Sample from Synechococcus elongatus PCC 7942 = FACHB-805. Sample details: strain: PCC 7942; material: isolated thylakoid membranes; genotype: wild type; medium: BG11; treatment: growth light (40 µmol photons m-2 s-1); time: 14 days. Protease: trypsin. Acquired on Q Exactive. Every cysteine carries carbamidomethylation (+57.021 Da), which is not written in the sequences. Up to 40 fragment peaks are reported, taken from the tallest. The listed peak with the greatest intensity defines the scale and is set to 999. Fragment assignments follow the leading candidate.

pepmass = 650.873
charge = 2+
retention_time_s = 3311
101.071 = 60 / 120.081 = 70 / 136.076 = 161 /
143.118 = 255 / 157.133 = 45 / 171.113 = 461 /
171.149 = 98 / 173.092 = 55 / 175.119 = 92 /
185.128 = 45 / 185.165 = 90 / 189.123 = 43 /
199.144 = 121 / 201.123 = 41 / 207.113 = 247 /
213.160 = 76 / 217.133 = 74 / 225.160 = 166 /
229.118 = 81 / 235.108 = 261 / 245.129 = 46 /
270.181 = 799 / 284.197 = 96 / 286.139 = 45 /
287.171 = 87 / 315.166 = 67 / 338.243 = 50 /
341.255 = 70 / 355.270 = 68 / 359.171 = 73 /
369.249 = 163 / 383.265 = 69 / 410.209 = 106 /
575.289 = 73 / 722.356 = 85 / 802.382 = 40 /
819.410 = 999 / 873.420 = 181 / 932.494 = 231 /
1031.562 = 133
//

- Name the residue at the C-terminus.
  Arginine, R.

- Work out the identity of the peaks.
  y1 = 175.12, y5 = 575.29, y6 = 722.36, y7 = 819.41, y7 2+ = 410.21, y8 = 932.49, y9 = 1031.56, b2 = 171.11, b3 = 270.18, b4 = 369.25, y7-NH3 = 802.38, a2 = 143.12, a4 = 341.26, internal VV-CO = 171.15, internal IV-CO = 185.17, internal VV = 199.14, internal IV = 213.16, internal PF-CO = 217.13, internal PF = 245.13, internal PFN = 359.17, immonium Q = 101.07, immonium F = 120.08

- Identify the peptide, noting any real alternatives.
  GIVVLPFNAQSR 99%

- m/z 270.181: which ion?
  Ion b3 is the peak at m/z 270.181: the first 3 residues (GIV), charge 1+.

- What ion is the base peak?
  m/z: 819.410 | Ion: y7 | Description: the last 7 residues (PFNAQSR), charge 1+

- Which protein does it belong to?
  NfeD-like C-terminal domain-containing protein (Synpcc7942_2500, Q31K89), residues 143 to 154.

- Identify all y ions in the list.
  y1, y5, y6, y7, y8 and y9.